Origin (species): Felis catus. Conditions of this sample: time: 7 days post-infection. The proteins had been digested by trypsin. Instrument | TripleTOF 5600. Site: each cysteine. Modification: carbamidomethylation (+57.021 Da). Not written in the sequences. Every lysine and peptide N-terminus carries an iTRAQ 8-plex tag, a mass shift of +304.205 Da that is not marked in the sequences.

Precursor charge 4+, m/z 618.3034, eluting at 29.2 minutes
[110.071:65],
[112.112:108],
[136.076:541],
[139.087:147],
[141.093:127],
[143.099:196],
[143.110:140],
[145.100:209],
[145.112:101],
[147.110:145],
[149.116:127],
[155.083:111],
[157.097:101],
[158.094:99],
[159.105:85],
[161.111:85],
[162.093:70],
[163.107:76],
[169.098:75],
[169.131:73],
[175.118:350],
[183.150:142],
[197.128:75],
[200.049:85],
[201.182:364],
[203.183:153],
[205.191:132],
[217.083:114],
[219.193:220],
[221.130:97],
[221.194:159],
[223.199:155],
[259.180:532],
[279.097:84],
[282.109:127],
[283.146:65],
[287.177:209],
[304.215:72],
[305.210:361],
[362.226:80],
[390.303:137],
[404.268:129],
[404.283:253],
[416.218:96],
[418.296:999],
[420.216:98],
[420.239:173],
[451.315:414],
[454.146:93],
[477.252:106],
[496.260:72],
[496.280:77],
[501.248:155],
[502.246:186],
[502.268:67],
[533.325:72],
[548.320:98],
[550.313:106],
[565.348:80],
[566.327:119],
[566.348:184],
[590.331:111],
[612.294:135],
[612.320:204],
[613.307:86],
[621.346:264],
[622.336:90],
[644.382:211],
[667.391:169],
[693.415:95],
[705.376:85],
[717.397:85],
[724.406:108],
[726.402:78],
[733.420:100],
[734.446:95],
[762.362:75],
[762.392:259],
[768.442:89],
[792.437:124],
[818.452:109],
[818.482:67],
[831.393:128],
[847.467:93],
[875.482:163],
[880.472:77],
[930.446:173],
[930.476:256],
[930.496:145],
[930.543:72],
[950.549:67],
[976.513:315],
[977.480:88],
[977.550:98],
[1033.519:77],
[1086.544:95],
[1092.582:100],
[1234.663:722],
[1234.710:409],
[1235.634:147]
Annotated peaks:
mz,ion
451.315,y1
566.348,y2
667.391,y3
768.442,y4
418.296,b1
717.397,b4
818.452,b5
390.303,a1
136.076,imm. Y
305.210,whole tag
Interpretation: IPSDTFYDNEDTTTDK [0.90]
PTMs: only the fixed ones
Elemental formula: C93[13C]14H164N24[15N]2O40
Precursor error: -6.6 ppm
Matched intensity: 19%
Bond coverage: 7 of 15
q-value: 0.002